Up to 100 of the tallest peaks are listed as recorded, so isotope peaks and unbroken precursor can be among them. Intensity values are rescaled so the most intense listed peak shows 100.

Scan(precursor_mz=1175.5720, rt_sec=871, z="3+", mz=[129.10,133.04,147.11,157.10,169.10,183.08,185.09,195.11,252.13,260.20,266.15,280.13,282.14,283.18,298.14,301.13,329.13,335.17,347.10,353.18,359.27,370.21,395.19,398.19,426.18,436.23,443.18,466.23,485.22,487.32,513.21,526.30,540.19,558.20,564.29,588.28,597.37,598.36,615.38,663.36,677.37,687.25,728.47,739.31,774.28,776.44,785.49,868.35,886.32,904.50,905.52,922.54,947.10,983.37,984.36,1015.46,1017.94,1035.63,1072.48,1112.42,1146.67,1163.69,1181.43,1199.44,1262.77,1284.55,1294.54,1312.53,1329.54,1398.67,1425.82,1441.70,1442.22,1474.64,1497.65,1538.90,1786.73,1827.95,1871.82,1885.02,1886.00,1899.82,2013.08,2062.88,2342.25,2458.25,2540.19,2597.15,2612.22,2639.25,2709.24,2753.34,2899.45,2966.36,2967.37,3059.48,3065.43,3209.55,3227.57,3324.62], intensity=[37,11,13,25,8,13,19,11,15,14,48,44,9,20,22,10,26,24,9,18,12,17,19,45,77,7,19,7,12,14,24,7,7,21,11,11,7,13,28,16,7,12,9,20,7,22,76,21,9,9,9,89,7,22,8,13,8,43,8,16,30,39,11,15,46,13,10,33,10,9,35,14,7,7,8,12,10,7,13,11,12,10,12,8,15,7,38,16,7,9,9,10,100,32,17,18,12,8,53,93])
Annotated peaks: 147.11 y1, 260.20 y2, 359.27 y3, 487.32 y4, 615.38 y5, 728.47 y6, 785.49 y7, 922.54 y8, 1035.63 y9, 1163.69 y10, 1262.77 y11, 1425.82 y12, 1538.90 y13, 2013.08 y17, 2342.25 y20, 2899.45 y25, 3059.48 y26, 3227.57 y28, 3324.62 y29, 298.14 b3, 395.19 b4, 466.23 b5, 129.10 y1-18, 598.36 y5-17, 905.52 y8-17, 1146.67 y10-17, 1441.70 y25-17^2, 3209.55 y28-18, 183.08 b2-18, 280.13 b3-18, 157.10 internal SP-28, 169.10 internal PA, 185.09 internal SP, 195.11 internal PP, 266.15 internal PPA, 282.14 internal SPP, 329.13 internal PAC(cam), 347.10 internal GC(cam)E, 353.18 internal SPPA, 370.21 internal IQQ, 426.18 internal PPAC(cam), 436.23 internal QLHG, 513.21 internal PAC(cam)PS, 558.20 internal PSEED, 687.25 internal PSEEDE, 133.04 immonium C(cam), 1442.22 y25-17^2 iso1
Proposed sequence: (ac)-ASPPAC(cam)PSEEDESLKGC(cam)ELYVQLHGIQQVLK
Confidence: very strong, 99%
PTMs: acetylation on the N-terminus, carbamidomethylation on C6 and carbamidomethylation on C17; Molecular formula: C152H242N40O52S2; Calculated monoisotopic mass: 3523.6963 Da; Precursor error: -0.6 ppm; Bond coverage: 20 of 30; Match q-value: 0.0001; Residues the ladder does not order: A1-S2, P7-D11, E12-L14, K15-E18

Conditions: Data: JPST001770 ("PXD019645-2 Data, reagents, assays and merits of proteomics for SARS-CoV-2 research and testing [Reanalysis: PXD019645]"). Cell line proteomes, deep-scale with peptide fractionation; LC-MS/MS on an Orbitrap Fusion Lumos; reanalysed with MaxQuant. The proteins were cleaved with trypsin. The instrument in this experiment was Orbitrap Fusion Lumos.